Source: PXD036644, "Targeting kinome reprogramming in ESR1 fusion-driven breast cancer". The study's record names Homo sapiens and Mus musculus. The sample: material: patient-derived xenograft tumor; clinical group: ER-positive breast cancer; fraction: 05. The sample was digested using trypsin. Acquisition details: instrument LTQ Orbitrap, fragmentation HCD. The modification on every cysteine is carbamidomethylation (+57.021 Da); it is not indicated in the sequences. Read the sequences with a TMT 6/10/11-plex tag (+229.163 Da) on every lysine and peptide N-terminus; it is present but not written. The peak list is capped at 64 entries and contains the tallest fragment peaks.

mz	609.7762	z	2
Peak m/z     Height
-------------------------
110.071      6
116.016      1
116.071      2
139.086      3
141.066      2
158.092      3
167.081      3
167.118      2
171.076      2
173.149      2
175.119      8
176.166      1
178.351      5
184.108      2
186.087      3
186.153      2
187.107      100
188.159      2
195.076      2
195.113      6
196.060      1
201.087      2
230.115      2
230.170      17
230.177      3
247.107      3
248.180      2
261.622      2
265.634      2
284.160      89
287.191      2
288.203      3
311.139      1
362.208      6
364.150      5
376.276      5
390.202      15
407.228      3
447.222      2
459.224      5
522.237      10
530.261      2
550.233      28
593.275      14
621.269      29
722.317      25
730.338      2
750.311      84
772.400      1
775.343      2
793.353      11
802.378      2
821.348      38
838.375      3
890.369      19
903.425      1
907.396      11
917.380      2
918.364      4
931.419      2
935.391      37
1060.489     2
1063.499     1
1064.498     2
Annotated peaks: y2 +PA at 187.107, y3 +P at 284.160, b1 +C at 390.202, b2 +C at 550.233, b3 +A at 621.269, b4 +E at 750.311, b5 +A at 821.348, b6 +N at 935.391, b6-H2O at 917.380, b6-NH3 at 918.364, a1 at 362.208, a2 at 522.237, a3 at 593.275, a4 at 722.317, a5 at 793.353, a6 at 907.396, int(AN-CO) at 158.092, int(PP-CO) at 167.118, int(AN) at 186.087, int(PP) at 195.113, int(AE) at 201.087, whole tag at 230.170
Putative peptide: CCAEANPPA
Probability correct: 0.99
Modified residues: only the fixed ones | Chemical formula: C46[13C]4H80N13[15N]O17S2 | Intensity explained: 81% | Backbone bonds with an ion: 7 of 8 | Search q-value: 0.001 | From protein: Albumin (Alb, P07724) | Protein positions: 384-392 | Protein's organism: Mus musculus | Observed mass: 1217.538 Da | Termini: one end was not made by the enzyme | Residues whose order the peaks leave open: P8-A9